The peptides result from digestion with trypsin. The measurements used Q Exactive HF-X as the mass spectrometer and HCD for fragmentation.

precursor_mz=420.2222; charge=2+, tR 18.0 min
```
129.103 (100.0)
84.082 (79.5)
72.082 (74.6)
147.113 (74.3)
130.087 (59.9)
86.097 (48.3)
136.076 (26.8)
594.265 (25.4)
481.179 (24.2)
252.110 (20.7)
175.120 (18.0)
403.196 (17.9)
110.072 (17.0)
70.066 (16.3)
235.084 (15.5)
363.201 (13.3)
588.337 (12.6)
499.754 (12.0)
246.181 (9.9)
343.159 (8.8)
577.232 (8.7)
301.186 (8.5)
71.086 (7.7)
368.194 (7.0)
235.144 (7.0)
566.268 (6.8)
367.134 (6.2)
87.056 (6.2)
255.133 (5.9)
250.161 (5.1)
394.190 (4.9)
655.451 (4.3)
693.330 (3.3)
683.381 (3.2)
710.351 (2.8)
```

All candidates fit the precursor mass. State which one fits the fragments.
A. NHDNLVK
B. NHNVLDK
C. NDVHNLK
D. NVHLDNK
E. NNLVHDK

A, that is, NHDNLVK. Matched b and y ions: 9 for A, 5 for B, 3 for C, 3 for D and 3 for E.

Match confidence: 0.95
Annotation: [(129.103, "y1-H2O+"), (84.082, "imm(K-NH3)"), (72.082, "imm(V)"), (147.113, "y1+"), (130.087, "y1-NH3+"), (86.097, "imm(L/I)"), (594.265, "b5+"), (481.179, "b4+"), (252.110, "b2+"), (110.072, "imm(H)"), (235.084, "b2-NH3+"), (363.201, "y6++"), (588.337, "y5+"), (246.181, "y2+"), (343.159, "internal-DNL"), (577.232, "b5-NH3+"), (566.268, "a5+"), (367.134, "b3+"), (87.056, "a1+"), (693.330, "b6+")]